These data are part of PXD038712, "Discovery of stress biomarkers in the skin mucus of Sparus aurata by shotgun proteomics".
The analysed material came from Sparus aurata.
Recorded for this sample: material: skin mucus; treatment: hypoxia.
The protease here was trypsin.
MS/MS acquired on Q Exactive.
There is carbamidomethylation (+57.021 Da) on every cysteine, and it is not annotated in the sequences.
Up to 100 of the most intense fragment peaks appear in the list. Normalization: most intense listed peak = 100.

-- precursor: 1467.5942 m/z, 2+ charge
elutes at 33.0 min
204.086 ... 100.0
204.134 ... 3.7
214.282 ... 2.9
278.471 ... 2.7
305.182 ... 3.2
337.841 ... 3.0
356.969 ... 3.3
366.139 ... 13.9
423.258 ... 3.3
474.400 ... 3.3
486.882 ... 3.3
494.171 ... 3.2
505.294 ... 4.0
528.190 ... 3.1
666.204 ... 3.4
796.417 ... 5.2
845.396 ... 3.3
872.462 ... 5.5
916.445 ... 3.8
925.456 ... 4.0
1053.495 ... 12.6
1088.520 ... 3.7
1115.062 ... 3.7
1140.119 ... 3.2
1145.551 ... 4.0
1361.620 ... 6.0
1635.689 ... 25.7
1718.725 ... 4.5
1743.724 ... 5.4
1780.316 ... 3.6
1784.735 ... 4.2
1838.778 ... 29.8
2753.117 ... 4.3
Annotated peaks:
m/z 204.134: y2
m/z 305.182: y3
m/z 505.294: y5
m/z 796.417: y7
m/z 925.456: y8
m/z 1088.520: y9
m/z 1145.551: y10
m/z 1361.620: y12
m/z 204.086: ox HexNAc
m/z 366.139: ox HexHexNAc
m/z 528.190: ox Hex2HexNAc
m/z 1635.689: Y0
m/z 1838.778: Y1
Plausible peptides:
* N[Glycan:HexNAc4Hex3]CSEGYEYQTVTGK (90%)
Modified residues: an N-glycan of composition HexNAc4Hex3 on N1
Calculated monoisotopic mass: 2933.1642 Da
Precursor error: +3.3 ppm
Intensity explained: 71%
Bond coverage: 8 of 13
Observed mass: 2933.174 Da
Residues whose order the peaks leave open: N1-C2, S3-E4, Y8-Q9, T10-V11, G13-K14